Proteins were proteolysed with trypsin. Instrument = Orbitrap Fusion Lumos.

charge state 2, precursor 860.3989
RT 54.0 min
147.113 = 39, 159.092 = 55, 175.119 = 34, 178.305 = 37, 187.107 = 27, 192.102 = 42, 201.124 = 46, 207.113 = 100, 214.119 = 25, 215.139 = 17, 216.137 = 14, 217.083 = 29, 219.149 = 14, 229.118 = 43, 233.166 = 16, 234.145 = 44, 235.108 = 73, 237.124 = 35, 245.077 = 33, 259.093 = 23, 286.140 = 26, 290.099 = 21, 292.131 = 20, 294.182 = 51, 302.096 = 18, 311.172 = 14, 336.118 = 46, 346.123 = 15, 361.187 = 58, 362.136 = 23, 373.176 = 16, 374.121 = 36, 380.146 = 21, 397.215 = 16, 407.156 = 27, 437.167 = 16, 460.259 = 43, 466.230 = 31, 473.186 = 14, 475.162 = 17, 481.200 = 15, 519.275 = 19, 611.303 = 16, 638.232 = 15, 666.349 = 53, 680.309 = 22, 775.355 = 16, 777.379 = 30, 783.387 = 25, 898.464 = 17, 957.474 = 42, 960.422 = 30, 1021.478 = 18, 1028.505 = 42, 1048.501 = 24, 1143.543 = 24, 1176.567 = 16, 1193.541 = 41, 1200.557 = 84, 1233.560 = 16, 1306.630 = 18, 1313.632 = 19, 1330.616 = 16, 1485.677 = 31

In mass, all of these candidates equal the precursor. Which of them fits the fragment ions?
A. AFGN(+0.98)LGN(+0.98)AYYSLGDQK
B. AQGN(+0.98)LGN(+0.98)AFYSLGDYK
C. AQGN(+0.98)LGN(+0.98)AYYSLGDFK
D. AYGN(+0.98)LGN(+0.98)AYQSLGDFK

D
The b and y ions that match come to 2 for A, 1 for B, 4 for C and 13 for D.

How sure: near certain
Annotated peaks:
y1	147.11
a2	207.11
b2	235.11
internal GN(+0.98)L	286.14
b3	292.13
y2	294.18
internal YGN(+0.98)	336.12
b4	407.16
y4	466.23
y6	666.35
y7-NH3	777.38
y8	957.47
y9	1028.51
y10	1143.54
y11	1200.56
y12	1313.63
y14	1485.68